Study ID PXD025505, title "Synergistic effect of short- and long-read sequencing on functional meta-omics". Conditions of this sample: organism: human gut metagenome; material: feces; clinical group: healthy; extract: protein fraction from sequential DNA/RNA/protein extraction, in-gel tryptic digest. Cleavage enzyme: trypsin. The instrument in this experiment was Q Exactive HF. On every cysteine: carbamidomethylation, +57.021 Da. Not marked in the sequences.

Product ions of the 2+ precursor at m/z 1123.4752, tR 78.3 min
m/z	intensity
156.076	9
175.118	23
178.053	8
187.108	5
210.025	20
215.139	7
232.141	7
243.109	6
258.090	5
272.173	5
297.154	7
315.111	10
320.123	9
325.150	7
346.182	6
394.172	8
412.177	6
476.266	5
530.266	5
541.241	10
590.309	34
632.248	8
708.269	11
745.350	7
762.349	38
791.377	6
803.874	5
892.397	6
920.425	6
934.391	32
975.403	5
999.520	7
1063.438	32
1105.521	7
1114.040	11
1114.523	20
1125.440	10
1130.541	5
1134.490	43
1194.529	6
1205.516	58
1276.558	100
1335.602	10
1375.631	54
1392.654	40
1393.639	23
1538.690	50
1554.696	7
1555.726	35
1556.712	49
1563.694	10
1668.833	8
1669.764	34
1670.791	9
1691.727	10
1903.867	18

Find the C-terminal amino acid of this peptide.
Residue: arginine (R).

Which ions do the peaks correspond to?
y13 (1276.558), y12 (1205.516), y14 (1375.631), y15 (1538.690), y11 (1134.490), y7 (762.349), y5 (590.309), y10 (1063.438), y9 (934.391), y1 (175.118), internal GPC (315.111), b3 (320.123), y2 (232.141), y3 (346.182), internal PC (258.090)

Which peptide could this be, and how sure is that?
FDGPCMYVAAAEGDGDMINGR [0.99]

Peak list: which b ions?
b3.

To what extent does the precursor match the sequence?
The expected m/z is 1123.4692, making the error +5.4 ppm.